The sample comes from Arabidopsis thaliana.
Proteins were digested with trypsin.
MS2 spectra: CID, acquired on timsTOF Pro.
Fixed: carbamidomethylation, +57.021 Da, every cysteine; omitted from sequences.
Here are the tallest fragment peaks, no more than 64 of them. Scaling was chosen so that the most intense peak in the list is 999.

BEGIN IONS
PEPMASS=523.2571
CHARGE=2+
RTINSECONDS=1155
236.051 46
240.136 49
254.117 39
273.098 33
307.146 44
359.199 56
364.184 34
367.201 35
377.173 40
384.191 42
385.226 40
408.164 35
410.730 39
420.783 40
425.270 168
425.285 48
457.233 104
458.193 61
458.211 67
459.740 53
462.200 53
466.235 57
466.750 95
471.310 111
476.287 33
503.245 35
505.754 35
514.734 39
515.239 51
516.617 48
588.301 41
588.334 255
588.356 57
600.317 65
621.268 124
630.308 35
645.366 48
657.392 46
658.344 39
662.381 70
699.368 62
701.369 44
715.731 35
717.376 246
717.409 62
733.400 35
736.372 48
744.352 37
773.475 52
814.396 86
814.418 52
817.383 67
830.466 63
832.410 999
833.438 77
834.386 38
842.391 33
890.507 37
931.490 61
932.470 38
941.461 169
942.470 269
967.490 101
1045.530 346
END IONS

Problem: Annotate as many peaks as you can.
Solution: 359.199 y5++; 425.270 y3; 457.233 y7-H2O++; 458.193 b4; 466.235 y7++; 588.334 y4; 621.268 b5; 699.368 y5-H2O; 717.376 y5; 814.396 y6-H2O; 832.410 y6; 931.490 y7

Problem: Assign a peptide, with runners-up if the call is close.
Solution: NVDEYIHR - 99%